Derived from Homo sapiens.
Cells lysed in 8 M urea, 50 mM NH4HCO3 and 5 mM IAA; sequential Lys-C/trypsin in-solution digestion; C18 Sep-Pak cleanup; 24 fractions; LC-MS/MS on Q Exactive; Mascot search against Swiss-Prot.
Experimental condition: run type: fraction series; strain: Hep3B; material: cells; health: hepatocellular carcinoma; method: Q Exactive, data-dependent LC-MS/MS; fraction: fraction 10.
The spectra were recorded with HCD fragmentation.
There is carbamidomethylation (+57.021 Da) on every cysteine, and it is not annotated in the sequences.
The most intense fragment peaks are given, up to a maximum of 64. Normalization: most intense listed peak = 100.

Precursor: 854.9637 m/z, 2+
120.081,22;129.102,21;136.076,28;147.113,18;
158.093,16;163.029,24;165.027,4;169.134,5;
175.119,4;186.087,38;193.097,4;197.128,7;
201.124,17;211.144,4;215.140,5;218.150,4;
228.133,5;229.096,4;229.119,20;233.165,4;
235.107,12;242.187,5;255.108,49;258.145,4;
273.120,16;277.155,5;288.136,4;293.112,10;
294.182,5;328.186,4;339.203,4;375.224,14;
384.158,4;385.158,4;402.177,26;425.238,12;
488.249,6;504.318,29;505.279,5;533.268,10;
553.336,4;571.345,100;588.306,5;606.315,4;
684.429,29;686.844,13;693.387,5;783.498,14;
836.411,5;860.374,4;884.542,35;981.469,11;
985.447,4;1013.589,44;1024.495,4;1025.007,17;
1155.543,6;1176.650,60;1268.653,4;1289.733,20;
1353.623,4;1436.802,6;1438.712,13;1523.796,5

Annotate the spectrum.
147.11 y_1, 375.22 y_3, 571.35 y_5, 684.43 y_6, 783.50 y_7, 884.54 y_8, 1013.59 y_9, 1176.65 y_10, 1289.73 y_11, 1436.80 y_12, 186.09 b_2, 273.12 b_3, 533.27 b_5, 129.10 y_1-H2O, 258.15 y_2-H2O, 553.34 y_5-H2O, 255.11 b_3-H2O, 402.18 b_4-H2O, 158.09 a_2, 505.28 a_5, 169.13 PV-CO internal, 197.13 PV internal, 201.12 TV internal, 211.14 LP internal, 229.12 VE internal, 235.11 SF internal, 277.16 LY internal, 293.11 YE internal, 328.19 VVE internal, 425.24 PVVE internal, 120.08 F immonium, 136.08 Y immonium

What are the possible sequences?
NASFLYETVLPVVEK
Est. probability: 99%

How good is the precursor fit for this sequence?
Using the theoretical m/z of 854.9614, one obtains an error of +2.6 ppm.

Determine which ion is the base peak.
m/z 571.345 = y_5; the last 5 residues (PVVEK), charge 1+.

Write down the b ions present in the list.
b2, b3 and b5.